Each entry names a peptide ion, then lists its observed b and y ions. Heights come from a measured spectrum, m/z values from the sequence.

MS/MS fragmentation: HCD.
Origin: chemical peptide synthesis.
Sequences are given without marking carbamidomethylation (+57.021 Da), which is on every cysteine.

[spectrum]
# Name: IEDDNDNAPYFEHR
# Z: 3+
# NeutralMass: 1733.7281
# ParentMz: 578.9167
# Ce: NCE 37
m/e,Abund,Annotation
175.119,260,y1
243.134,150,b2
312.178,410,y2
358.161,40,b3
376.180,20,y5^2
424.706,140,y6^2
441.220,140,y3
473.188,20,b4
587.231,30,b5
588.289,320,y4
702.258,70,b6
751.352,280,y5
816.301,20,b7
848.405,999,y6
919.442,130,y7
1033.485,90,y8
1148.512,30,y9

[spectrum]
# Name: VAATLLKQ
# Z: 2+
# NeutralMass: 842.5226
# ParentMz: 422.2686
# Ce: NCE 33
m/e,Abund,Annotation
147.076,240,y1
171.113,999,b2
242.150,130,b3
275.171,939,y2
301.697,20,y5^2
343.198,40,b4
388.255,350,y3
501.340,180,y4
602.387,260,y5
673.424,410,y6
744.461,320,y7

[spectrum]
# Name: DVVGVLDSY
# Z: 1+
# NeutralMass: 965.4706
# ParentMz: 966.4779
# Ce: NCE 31
m/e,Abund,Annotation
182.081,40,y1
215.103,260,b2
269.113,120,y2
314.171,170,b3
371.193,999,b4
384.140,30,y3
470.261,230,b5
497.224,30,y4
583.345,20,b6

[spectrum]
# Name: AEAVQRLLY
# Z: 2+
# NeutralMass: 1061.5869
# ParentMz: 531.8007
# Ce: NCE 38
m/e,Abund,Annotation
182.081,200,y1
201.087,859,b2
272.124,300,b3
295.165,60,y2
328.180,50,b6^2
371.193,10,b4
564.350,150,y4
655.352,290,b6
692.409,579,y5
768.436,160,b7
791.477,430,y6
862.515,999,y7
881.520,70,b8
991.557,50,y8

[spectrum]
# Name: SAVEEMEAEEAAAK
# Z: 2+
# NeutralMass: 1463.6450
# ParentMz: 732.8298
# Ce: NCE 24
m/e,Abund,Annotation
147.113,150,y1
159.076,320,b2
218.150,180,y2
258.145,529,b3
289.187,110,y3
360.224,120,y4
387.187,300,b4
475.218,30,y9^2
489.267,170,y5
516.230,260,b5
539.740,40,y10^2
604.261,90,y11^2
618.309,280,y6
647.271,110,b6
653.795,250,y12^2
689.346,559,y7
776.313,90,b7
818.389,739,y8
847.350,20,b8
949.430,939,y9
976.393,30,b9
1078.472,849,y10
1105.435,30,b10
1176.473,30,b11
1207.515,999,y11
1247.510,20,b12
1306.583,160,y12
1318.547,20,b13

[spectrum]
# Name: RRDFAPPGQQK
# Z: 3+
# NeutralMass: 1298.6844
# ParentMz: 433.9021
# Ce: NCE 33
m/e,Abund,Annotation
147.113,410,y1
157.108,40,b2^2
214.622,519,b3^2
275.171,70,y2
279.156,30,y5^2
288.156,100,b4^2
323.675,669,b5^2
327.682,90,y6^2
372.201,639,b6^2
420.727,150,b7^2
449.238,999,b8^2
513.267,889,b9^2
557.304,220,y5
575.305,30,b4
577.297,200,b10^2
646.342,140,b5
654.357,230,y6
872.462,20,y8
897.469,70,b8

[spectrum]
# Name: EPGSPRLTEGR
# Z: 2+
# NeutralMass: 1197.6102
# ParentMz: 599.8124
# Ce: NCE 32
m/e,Abund,Annotation
175.119,20,y1
232.140,151,y2
414.738,20,y7^2
462.231,20,y4
486.765,20,y9^2
535.291,999,y10^2
575.315,30,y5
838.442,20,b8
967.484,50,b9
1024.506,10,b10

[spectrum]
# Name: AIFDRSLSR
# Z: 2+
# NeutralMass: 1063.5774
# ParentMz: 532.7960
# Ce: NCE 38
m/e,Abund,Annotation
175.119,661,y1
185.128,279,b2
262.151,88,y2
309.688,999,y5^2
367.201,44,y6^2
375.235,88,y3
440.735,162,y7^2
462.267,338,y4
497.277,59,y8^2
603.325,103,b5
690.357,88,b6
733.395,44,y6
803.441,118,b7
890.473,191,b8

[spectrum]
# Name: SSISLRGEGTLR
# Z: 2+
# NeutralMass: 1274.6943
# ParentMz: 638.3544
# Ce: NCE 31
m/e,Abund,Annotation
175.071,120,b2
175.119,999,y1
288.155,100,b3
288.203,80,y2
375.187,160,b4
394.722,30,y7^2
446.272,549,y4
451.264,100,y8^2
494.780,60,y9^2
551.322,120,y10^2
575.315,60,y5
594.838,30,y11^2
632.336,639,y6
644.373,210,b6
830.437,390,b8
887.458,90,b9
988.506,230,b10
1101.590,400,b11

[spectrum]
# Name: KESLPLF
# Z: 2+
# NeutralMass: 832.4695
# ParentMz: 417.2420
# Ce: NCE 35
m/e,Abund,Annotation
166.086,999,y1
258.145,160,b2
278.160,20,b5^2
279.170,70,y2
345.177,30,b3
376.223,50,y3
458.261,889,b4
555.314,170,b5
668.398,140,b6

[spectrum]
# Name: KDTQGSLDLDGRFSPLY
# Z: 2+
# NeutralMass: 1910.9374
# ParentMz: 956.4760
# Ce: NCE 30
m/e,Abund,Annotation
182.081,70,y1
244.129,350,b2
295.165,80,y2
345.177,210,b3
392.218,529,y3
473.235,140,b4
479.250,140,y4
530.257,90,b5
617.289,90,b6
643.820,70,b12^2
717.355,60,b13^2
730.373,180,b7
760.871,270,b14^2
782.420,60,y6
809.397,130,b15^2
839.441,999,y7
845.400,400,b8
865.939,509,b16^2
954.468,330,y8
958.484,70,b9
1067.552,509,y9
1073.511,390,b10
1182.579,430,y10
1286.634,30,b12
1295.663,190,y11
1382.695,130,y12
1439.717,270,y13